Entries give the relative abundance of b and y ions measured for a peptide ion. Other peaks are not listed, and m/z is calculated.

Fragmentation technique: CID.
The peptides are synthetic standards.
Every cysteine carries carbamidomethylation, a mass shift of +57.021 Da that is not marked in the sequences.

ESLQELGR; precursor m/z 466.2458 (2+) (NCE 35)
175.119 7 y1
217.082 2 b2
232.140 100 y2
301.666 9 y5 2+
330.166 2 b3
345.224 55 y3
358.208 16 y6 2+
474.267 86 y4
587.267 3 b5
602.326 24 y5
700.351 5 b6
715.410 7 y6
757.373 1 b7
802.442 1 y7

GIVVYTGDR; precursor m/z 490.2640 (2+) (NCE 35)
171.113 16 b2
175.119 1 y1
224.611 1 y4 2+
270.181 47 b3
290.146 4 y2
306.143 1 y5 2+
347.167 29 y3
355.677 1 y6 2+
369.250 40 b4
405.211 45 y7 2+
448.215 33 y4
461.753 1 y8 2+
532.313 20 b5
611.278 100 y5
633.361 21 b6
690.382 3 b7
710.347 71 y6
805.409 1 b8
809.415 37 y7
922.499 1 y8

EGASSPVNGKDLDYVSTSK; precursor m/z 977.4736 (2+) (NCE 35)
335.193 8 y3
345.140 2 b4
422.225 45 y4
432.173 3 b5
464.230 1 b10 2+
514.251 1 y9 2+
521.293 13 y5
521.744 13 b11 2+
578.286 2 b12 2+
578.298 2 y10 2+
606.809 3 y11 2+
628.294 12 b7
663.830 7 y12 2+
684.356 86 y6
717.331 3 b14 2+
742.337 6 b8
761.891 100 y14 2+
766.865 1 b15 2+
799.358 28 b9
799.383 28 y7
805.407 45 y15 2+
810.381 7 b16 2+
848.923 42 y16 2+
860.905 2 b17 2+
884.442 17 y17 2+
904.421 28 b18 2+
912.467 70 y8
912.952 70 y18 2+
927.453 10 b10
1027.494 42 y9
1042.480 10 b11
1155.564 23 b12
1155.589 23 y10
1212.611 53 y11
1270.591 49 b13
1326.654 52 y12
1425.722 9 y13
1433.654 11 b14
1522.775 48 y14
1532.723 16 b15
1609.807 6 y15
1619.755 5 b16
1696.839 1 y16
1720.802 5 b17
1807.834 1 b18

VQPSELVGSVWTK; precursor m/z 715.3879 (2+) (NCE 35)
228.134 12 b2
248.160 1 y2
325.187 1 b3
339.184 1 y6 2+
412.219 1 b4
434.240 5 y3
445.261 1 y8 2+
509.782 1 y9 2+
533.308 3 y4
541.262 4 b5
553.298 5 y10 2+
601.824 82 y11 2+
620.340 7 y5
654.346 6 b6
665.854 5 y12 2+
677.362 21 y6
753.414 15 b7
776.430 7 y7
810.436 6 b8
889.514 6 y8
897.468 2 b9
996.536 4 b10
1018.557 2 y9
1105.589 2 y10
1182.615 3 b11
1202.642 100 y11
1283.663 4 b12

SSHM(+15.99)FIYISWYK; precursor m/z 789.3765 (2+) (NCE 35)
310.176 4 y2
312.130 5 b3
360.163 1 b6 2+
430.221 1 y6 2+
459.166 5 b4
486.763 1 y7 2+
496.255 5 y3
498.236 1 b8 2+
560.297 1 y8 2+
583.287 19 y4
606.234 6 b5
634.792 2 b10 2+
696.372 9 y5
702.344 100 y10 2+
716.324 2 b11 2+
719.318 12 b6
745.860 3 y11 2+
859.435 23 y6
882.381 7 b7
972.519 13 y7
995.466 12 b8
1082.498 4 b9
1119.587 22 y8
1266.623 15 y9
1268.577 2 b10
1403.682 1 y10
1431.640 2 b11

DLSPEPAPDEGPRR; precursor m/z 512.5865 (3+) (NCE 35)
166.114 1 y2 2+
175.119 1 y1
229.118 10 b2
243.151 1 y4 2+
307.672 3 y5 2+
316.150 16 b3
413.712 1 y7 2+
428.273 1 y3
449.230 1 y8 2+
485.294 1 y4
497.757 10 y9 2+
542.246 1 b5
562.278 1 y10 2+
610.805 100 y11 2+
614.337 1 y5
654.321 40 y12 2+
710.336 1 b7
807.388 1 b8
826.417 1 y7
897.454 1 y8
922.415 1 b9
1051.458 1 b10

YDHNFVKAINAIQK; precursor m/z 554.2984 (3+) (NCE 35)
230.150 3 y4 2+
275.171 6 y2
279.098 8 b2
287.171 1 y5 2+
379.232 4 y7 2+
388.255 7 y3
416.156 13 b3
443.279 33 y8 2+
452.719 6 b7 2+
459.293 13 y4
488.238 32 b8 2+
492.814 9 y9 2+
530.199 37 b4
544.780 41 b9 2+
566.348 9 y10 2+
573.336 41 y5
623.369 48 y11 2+
637.320 24 b11 2+
677.268 25 b5
686.420 36 y6
691.899 100 y12 2+
693.862 20 b12 2+
749.412 47 y13 2+
757.457 94 y7
776.336 58 b6
885.552 14 y8
904.431 10 b7
975.468 2 b8
984.620 1 y9
1088.552 2 b9
1202.595 1 b10
1386.716 1 b12

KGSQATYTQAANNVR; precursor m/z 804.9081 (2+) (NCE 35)
273.156 2 b3
274.187 2 y2
388.230 6 y3
401.214 3 b4
419.209 3 b8 2+
437.230 8 y8 2+
472.251 13 b5
483.238 2 b9 2+
502.273 26 y4
554.275 1 b11 2+
569.286 7 y10 2+
573.299 45 b6
573.310 45 y5
604.805 4 y11 2+
611.297 5 b12 2+
644.347 52 y6
668.318 7 b13 2+
668.834 6 y12 2+
712.350 6 y13 2+
717.852 7 b14 2+
736.362 27 b7
772.406 68 y7
837.410 12 b8
873.454 91 y8
965.469 14 b9
1036.506 100 b10
1036.517 100 y9
1107.543 14 b11
1137.565 96 y10
1208.602 47 y11
1221.586 6 b12
1335.629 3 b13
1336.660 14 y12
1423.692 8 y13
1434.697 13 b14
1480.714 28 y14

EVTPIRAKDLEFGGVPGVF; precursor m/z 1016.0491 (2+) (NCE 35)
322.176 1 y3
330.166 1 b3
419.229 59 y4
427.219 1 b4
518.297 2 y5
540.303 1 b5
562.327 1 b10 2+
575.319 1 y6
626.848 1 b11 2+
632.340 2 y7
632.832 2 y12 2+
668.351 1 y13 2+
696.404 5 b6
700.383 2 b12 2+
746.401 1 y14 2+
757.404 2 b14 2+
767.441 4 b7
779.409 4 y8
802.943 1 y15 2+
806.938 16 b15 2+
851.470 10 y16 2+
855.465 5 b16 2+
883.975 7 b17 2+
895.536 12 b8
901.994 3 y17 2+
908.451 2 y9
933.510 63 b18 2+
951.528 7 y18 2+
1010.563 1 b9
1021.535 1 y10
1123.647 9 b10
1136.562 1 y11
1252.690 17 b11
1264.657 3 y12
1335.694 1 y13
1399.758 9 b12
1456.779 4 b13
1491.795 1 y14
1513.801 4 b14
1604.880 1 y15
1612.869 100 b15
1701.932 1 y16
1766.944 1 b17
1802.980 1 y17